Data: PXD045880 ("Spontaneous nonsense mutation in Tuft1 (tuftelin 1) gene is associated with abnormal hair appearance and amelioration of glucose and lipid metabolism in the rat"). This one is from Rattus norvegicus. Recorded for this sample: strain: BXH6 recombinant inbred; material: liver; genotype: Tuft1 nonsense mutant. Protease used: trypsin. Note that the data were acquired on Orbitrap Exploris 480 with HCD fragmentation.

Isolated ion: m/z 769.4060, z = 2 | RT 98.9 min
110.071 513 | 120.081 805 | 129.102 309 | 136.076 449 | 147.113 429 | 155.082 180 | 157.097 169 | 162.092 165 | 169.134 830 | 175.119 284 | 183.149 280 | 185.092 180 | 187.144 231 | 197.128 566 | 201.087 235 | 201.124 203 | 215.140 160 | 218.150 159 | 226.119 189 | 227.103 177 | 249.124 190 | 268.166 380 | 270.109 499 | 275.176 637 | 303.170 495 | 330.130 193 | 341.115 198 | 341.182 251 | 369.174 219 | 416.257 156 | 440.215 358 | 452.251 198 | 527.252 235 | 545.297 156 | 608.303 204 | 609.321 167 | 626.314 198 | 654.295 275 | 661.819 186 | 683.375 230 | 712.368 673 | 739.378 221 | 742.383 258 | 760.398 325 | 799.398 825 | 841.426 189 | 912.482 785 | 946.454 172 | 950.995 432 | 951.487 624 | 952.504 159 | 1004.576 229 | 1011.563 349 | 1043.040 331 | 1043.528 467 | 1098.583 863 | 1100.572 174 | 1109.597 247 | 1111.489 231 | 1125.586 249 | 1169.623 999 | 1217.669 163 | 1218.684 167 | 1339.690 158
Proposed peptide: GDPVASVLSPYFGTK (90%)
Calculated monoisotopic mass: 1536.7824 Da; Bond coverage: 9 of 14; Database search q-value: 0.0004; Neutral mass: 1536.797 Da; Order taken from the database: G1-D2, S6-V7, P10-Y11, F12-T14
Marked peaks: 147.11 -> y1 | 452.25 -> y4 | 712.37 -> y6 | 799.40 -> y7 | 912.48 -> y8 | 1098.58 -> y10 | 1169.62 -> y11 | 683.38 -> y13^2 | 270.11 -> b3 | 369.17 -> b4 | 440.22 -> b5 | 626.31 -> b7 | 129.10 -> y1-18 | 608.30 -> b7-18 | 341.18 -> a4 | 760.40 -> p-18^2 | 157.10 -> int(SP-28) | 169.13 -> int(PV-28) | 185.09 -> int(SP) | 197.13 -> int(PV) | 201.12 -> int(LS) | 268.17 -> int(PVA) | 120.08 -> imm. F | 136.08 -> imm. Y